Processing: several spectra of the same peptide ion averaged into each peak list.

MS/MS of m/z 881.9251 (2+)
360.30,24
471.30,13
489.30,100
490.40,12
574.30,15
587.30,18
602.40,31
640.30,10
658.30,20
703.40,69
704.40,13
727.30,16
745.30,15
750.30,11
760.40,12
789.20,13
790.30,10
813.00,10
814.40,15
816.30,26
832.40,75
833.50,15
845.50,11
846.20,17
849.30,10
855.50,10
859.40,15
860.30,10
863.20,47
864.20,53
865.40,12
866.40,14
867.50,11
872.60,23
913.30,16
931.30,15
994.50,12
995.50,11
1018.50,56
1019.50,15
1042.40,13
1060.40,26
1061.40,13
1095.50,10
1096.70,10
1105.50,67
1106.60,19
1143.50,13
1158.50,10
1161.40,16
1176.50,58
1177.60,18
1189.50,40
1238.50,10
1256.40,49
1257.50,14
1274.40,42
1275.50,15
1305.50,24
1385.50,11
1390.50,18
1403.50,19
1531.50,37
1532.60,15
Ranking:
1. ALGCLEASWETIEQGR (prob. 0.99)
Modified residues: none; Elemental formula: C75H119N21O26S; Theoretical neutral mass: 1761.8356 Da; Backbone bonds with an ion: 10 of 15
Annotation:
360.30,24 = y3
471.30,13 = y4-H2O
489.30,100 = y4
490.40,12 = y4+i
574.30,15 = n/a
587.30,18 = b6
602.40,31 = y5
640.30,10 = b7-H2O
658.30,20 = b7
703.40,69 = y6
704.40,13 = y6+i
727.30,16 = b8-H2O
745.30,15 = b8
750.30,11 = n/a
760.40,12 = n/a
789.20,13 = n/a
790.30,10 = n/a
813.00,10 = n/a
814.40,15 = y7-H2O
816.30,26 = n/a
832.40,75 = y7
833.50,15 = y7+i
845.50,11 = n/a
846.20,17 = n/a
849.30,10 = n/a
855.50,10 = n/a
859.40,15 = n/a
860.30,10 = n/a
863.20,47 = n/a
864.20,53 = n/a
865.40,12 = n/a
866.40,14 = n/a
867.50,11 = n/a
872.60,23 = n/a
913.30,16 = b9-H2O
931.30,15 = b9
994.50,12 = n/a
995.50,11 = n/a
1018.50,56 = y8
1019.50,15 = y8+i
1042.40,13 = b10-H2O
1060.40,26 = b10
1061.40,13 = b10+i
1095.50,10 = n/a
1096.70,10 = n/a
1105.50,67 = y9
1106.60,19 = y9+i
1143.50,13 = b11-H2O
1158.50,10 = y10-H2O
1161.40,16 = b11
1176.50,58 = y10
1177.60,18 = y10+i
1189.50,40 = n/a
1238.50,10 = n/a
1256.40,49 = n/a
1257.50,14 = n/a
1274.40,42 = b12
1275.50,15 = b12+i
1305.50,24 = y11
1385.50,11 = b13-H2O
1390.50,18 = n/a
1403.50,19 = b13
1531.50,37 = b14
1532.60,15 = b14+i

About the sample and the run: Source organism: Rattus norvegicus. Acquired with CID fragmentation. Low-resolution MS/MS; allow 0.5 m/z on fragment masses.